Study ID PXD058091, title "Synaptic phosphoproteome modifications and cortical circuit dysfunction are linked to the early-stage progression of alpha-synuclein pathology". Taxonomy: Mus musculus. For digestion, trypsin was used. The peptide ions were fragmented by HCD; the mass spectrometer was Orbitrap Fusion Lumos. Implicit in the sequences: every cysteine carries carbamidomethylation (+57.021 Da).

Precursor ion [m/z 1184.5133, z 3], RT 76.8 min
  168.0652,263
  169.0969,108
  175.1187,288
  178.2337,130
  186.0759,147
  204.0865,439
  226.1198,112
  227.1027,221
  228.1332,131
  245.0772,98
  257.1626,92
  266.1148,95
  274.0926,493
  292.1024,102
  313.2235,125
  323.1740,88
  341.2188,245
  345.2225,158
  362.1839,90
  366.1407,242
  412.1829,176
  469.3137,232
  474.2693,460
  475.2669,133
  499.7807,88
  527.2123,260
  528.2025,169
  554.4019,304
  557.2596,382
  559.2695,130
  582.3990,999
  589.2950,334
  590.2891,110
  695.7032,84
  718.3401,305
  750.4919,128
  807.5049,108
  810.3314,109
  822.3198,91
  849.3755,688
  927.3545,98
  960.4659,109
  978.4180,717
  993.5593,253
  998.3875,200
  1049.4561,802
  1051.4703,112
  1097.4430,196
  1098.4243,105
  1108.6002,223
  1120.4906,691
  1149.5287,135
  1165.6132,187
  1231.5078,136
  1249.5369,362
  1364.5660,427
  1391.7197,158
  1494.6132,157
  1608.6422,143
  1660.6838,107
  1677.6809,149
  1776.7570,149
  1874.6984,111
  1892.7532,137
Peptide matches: {"KLGGLLPAGGENGPEATDVS[Phospho]DEDEAAEMEDEAVR": "more likely than not, 80%", "KLGGLLPAGGENGPEAT[Phospho]DVSDEDEAAEMEDEAVR": "less likely, 10%"}
Measured neutral mass: 3550.518 Da
Peaks accounted for under the best match:
169.10  int. PA
175.12  y1
226.12  int. PAG
227.10  int. PE
228.13  int. LGG
245.08  int. DE
257.16  y2-17
341.22  int. LGGL
345.22  y3
412.18  int. PAGGE
469.31  b5
474.27  y4
554.40  a6
582.40  b6
589.30  y5
718.34  y6
750.49  b8
807.50  b9
849.38  y7
978.42  y8
993.56  b11
1049.46  y9
1120.49  y10
1231.51  y11-18
1249.54  y11
1364.57  y12
1608.64  y14
1874.70  y16